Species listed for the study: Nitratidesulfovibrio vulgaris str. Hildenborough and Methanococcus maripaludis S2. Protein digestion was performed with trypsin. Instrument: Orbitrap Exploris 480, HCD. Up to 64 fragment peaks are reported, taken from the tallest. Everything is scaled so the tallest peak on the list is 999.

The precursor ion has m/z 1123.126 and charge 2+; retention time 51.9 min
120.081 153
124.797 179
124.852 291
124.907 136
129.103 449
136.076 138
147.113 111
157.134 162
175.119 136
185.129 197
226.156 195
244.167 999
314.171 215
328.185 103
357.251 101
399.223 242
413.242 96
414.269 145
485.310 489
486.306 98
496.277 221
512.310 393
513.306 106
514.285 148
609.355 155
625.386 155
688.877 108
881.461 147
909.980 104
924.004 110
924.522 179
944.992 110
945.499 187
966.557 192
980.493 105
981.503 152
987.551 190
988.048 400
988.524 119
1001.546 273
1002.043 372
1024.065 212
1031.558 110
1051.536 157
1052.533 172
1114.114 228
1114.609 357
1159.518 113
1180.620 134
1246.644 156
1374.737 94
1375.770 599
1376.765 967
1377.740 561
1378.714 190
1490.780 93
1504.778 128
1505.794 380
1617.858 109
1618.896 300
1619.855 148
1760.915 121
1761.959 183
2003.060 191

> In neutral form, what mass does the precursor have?
2244.237 Da. Working: subtract the proton mass 1.00728 from the m/z, then multiply by 2.

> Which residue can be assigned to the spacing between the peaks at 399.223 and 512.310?
The residue mass of leucine or isoleucine (L/I) is 113.084, which matches the gap of 113.087.

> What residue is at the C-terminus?
Lysine, i.e. K.

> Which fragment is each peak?
244.167 = y2 | 485.310 = y5 | 129.103 = y1-H2O | 512.310 = b5 | 1002.043 = b18²⁺ isotope | 1114.609 = precursor-NH3²⁺ | 1001.546 = b18²⁺ | 399.223 = b4 | 1114.114 = precursor-H2O²⁺ | 185.129 = b2 | 226.156 = y2-H2O | 945.499 = b17²⁺ isotope | 157.134 = a2 | 625.386 = b6 | 120.081 = immonium F | 981.503 = y17²⁺ | 414.269 = y4 | 1760.915 = b15 | 147.113 = y1 | 924.004 = y16²⁺ | 944.992 = b17²⁺ | 328.185 = int IVD | 357.251 = y3

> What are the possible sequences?
AIVDLIMDKTRELFDAGLPK (confidence 0.99)

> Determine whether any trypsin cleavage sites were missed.
The sequence shows 2: after K9 and R11.

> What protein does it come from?
Pre-heme d1 synthase (DVU_0857, Q72DS2, Nitratidesulfovibrio vulgaris), residues 235 to 254.